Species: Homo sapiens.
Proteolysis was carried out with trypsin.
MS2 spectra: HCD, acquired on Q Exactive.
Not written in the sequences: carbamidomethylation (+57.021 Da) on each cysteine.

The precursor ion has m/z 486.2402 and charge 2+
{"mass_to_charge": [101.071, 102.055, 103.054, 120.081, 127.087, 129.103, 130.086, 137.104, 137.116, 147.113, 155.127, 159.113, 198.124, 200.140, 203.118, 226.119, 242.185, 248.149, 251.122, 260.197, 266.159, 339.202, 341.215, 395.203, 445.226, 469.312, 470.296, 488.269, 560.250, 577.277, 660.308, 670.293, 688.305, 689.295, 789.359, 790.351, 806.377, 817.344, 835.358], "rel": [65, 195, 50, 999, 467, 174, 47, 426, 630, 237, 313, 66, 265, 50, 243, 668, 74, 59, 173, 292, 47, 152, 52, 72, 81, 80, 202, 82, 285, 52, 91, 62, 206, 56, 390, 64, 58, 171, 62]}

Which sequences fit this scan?
FMR[+10.0083]DQEK[+8.0142], 99%

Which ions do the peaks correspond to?
101.071  Q immonium
102.055  E immonium
120.081  F immonium
137.116  y1-H2O
155.127  y1
251.122  a2
266.159  y2-H2O
395.203  y3-NH3
445.226  b3
560.250  b4
670.293  b5-H2O
688.305  b5
789.359  a6
806.377  y6-H2O
817.344  b6

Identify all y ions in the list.
y1.